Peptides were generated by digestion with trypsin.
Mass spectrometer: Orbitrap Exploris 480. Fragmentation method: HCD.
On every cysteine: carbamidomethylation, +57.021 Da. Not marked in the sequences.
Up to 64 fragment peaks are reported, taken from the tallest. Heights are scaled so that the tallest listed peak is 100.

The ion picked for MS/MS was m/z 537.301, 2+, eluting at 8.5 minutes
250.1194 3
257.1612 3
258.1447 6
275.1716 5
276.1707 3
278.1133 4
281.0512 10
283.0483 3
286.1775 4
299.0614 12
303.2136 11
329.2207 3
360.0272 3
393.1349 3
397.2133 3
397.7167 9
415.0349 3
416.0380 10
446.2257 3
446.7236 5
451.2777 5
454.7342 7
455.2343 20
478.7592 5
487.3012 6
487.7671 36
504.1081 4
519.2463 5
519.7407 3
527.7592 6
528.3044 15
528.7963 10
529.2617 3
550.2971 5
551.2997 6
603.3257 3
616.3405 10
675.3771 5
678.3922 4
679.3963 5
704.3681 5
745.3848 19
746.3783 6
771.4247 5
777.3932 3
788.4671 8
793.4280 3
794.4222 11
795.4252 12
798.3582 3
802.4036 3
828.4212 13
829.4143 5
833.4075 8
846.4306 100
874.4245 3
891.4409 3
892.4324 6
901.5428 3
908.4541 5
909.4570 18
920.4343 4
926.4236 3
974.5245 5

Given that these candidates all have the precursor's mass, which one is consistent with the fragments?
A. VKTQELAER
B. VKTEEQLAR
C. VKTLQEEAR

Answer: B

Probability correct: 99%
Fragment annotation: 329.2207 [b3]; 478.7592 [y8-H2O++]; 487.3012 [y4]; 487.7671 [y8++]; 616.3405 [y5]; 745.3848 [y6]; 828.4212 [y7-H2O]; 829.4143 [y7-NH3]; 846.4306 [y7]; 974.5245 [y8]
Probably co-isolated: TAIIEKDKR [z=2] - 286.1775 [b3]; 303.2136 [y2]; 528.3044 [b5]; 675.3771 [y5]; 771.4247 [b7]; 788.4671 [y6]; 901.5428 [y7]